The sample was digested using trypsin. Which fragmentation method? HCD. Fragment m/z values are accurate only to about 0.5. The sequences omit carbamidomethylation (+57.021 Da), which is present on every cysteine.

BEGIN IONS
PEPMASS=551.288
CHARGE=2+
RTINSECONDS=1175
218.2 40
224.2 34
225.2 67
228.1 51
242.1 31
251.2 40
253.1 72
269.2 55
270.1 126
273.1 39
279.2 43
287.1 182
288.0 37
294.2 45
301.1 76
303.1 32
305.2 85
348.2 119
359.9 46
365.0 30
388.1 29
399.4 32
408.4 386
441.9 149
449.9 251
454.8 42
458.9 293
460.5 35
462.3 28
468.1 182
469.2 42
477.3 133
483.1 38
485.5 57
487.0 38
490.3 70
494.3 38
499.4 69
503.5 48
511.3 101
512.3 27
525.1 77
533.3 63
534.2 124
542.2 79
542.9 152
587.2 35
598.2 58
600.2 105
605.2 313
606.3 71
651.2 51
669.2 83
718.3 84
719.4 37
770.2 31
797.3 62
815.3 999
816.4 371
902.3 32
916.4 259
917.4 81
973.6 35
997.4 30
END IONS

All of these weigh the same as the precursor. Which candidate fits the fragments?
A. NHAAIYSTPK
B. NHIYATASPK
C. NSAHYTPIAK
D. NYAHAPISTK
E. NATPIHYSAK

E.

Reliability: almost certain, 99%
Ion assignments: y2 (218.2); b3-H2O (269.2); b3-NH3 (270.1); b3 or y3-H2O (287.1); y5 2+ (303.1); y3 (305.2); y7 2+ (408.4); y8-H2O 2+ (449.9); y8 2+ (458.9); y4 (468.1); y5-H2O (587.2); y5 (605.2); y6 (718.3); y6 13C (719.4); b7 (797.3); y7 (815.3); y7 13C (816.4); y8 (916.4); y8 13C (917.4)